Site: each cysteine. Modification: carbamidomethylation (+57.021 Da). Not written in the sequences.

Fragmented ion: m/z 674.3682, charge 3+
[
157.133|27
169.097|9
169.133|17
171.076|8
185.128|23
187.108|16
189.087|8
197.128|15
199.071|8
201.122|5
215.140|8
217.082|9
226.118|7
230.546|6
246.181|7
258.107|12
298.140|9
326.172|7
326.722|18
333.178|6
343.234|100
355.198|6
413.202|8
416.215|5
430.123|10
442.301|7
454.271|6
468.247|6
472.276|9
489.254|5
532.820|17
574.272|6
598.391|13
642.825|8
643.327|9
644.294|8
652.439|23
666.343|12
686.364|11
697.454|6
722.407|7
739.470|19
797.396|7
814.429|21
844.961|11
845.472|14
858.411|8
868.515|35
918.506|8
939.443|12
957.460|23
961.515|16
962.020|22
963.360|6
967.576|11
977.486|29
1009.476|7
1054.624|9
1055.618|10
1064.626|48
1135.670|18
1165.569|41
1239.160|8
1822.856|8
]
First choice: VSEQEANKAPVESPLVPVK
ID confidence: 0.99
Theoretical neutral mass: 2020.0841 Da
Mass error: -0.6 ppm
Matched intensity: 57%
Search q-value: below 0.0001
Protein: Uncharacterized protein aq_1436 (aq_1436, O67427)
Location: 212-230
Protein's organism: Aquifex aeolicus
Residues whose order the peaks leave open: E3-A6, N7-K8, P14-L15, V18-K19
Assignments:
ion	m/z
y(3)	343.234
y(10)	1064.626
y(8)	868.515
b(9)	957.460
y(6)	652.439
y(18)^2 isotope	962.020
y(7)	739.470
y(6)^2	326.722
y(11)	1135.670
internal PV-28	169.133
y(10)^2	532.820
b(2)	187.108
y(18)^2	961.515
internal PV	197.128
internal EQ	258.107
b(9)-18	939.443
y(16)-17^2	844.961
y(9)	967.576
b(3)-18	298.140
internal SE	217.082
b(2)-18	169.097
internal PVES	413.202
b(6)	644.294
internal SE-18	199.071
internal SE-28	189.087
y(4)	442.301
internal PVE	326.172
y(2)	246.181
Likely also present: ALTSYQDVEPVK [z=2] - b(2) 185.128, y(4) 472.276, y(7) 814.429, y(8) 977.486, y(10) 1165.569

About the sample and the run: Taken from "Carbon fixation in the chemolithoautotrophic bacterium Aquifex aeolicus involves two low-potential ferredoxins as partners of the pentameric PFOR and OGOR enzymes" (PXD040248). Sample species: Aquifex aeolicus. Sample conditions: strain: VF5; material: cells; medium: SME mineral medium with thiosulfate under H2/CO2; time: late exponential phase; extract: total protein extract (5% SDS), S-Trap digestion. Protease for the digest: trypsin. These are HCD spectra acquired on Q Exactive.